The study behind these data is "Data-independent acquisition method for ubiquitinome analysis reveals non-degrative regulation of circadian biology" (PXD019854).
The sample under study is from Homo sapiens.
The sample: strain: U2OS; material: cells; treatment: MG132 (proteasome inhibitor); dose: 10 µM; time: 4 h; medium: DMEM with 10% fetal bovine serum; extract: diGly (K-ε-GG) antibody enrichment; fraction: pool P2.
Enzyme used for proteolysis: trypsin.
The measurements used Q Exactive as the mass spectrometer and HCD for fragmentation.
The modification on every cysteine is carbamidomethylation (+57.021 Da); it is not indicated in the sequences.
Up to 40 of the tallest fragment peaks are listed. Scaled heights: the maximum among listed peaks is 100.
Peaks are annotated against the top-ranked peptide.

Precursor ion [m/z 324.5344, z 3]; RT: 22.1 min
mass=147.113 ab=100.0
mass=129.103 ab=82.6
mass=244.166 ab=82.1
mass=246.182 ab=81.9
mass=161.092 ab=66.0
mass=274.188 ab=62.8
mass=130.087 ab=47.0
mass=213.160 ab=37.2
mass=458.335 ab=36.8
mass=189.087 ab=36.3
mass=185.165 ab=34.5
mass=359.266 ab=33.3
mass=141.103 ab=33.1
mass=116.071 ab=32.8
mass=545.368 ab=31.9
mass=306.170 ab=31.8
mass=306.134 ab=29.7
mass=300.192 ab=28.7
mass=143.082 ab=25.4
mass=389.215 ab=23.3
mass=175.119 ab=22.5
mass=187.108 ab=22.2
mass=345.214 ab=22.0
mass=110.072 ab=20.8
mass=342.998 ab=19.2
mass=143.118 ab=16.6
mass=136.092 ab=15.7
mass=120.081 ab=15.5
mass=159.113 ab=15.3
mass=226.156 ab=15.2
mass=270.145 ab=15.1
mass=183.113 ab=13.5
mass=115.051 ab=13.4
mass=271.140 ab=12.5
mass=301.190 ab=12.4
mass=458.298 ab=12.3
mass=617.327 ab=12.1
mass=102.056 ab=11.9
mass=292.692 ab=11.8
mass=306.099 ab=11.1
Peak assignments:
y1+ +K	147.11
y2+ +P	244.17
y3+ +T	345.21
y4+ +I	458.30
y1-H2O+	129.10
y1-NH3+	130.09
y2-H2O+	226.16
Putative peptide: K(+114.04)TGLITPK
Conf.: very strong
Competing matches: none found
Modified residues: a diglycine remnant of ubiquitin on K1; Error: +0.2 ppm; Share of listed intensity explained: 29%; Bonds covered: 4 of 7; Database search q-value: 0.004; Protein: DNA mismatch repair protein Msh6 (MSH6, P52701); Location: 923-930; Organism: Homo sapiens; Precursor neutral mass: 970.581 Da; Residues the ladder does not order: K1-L4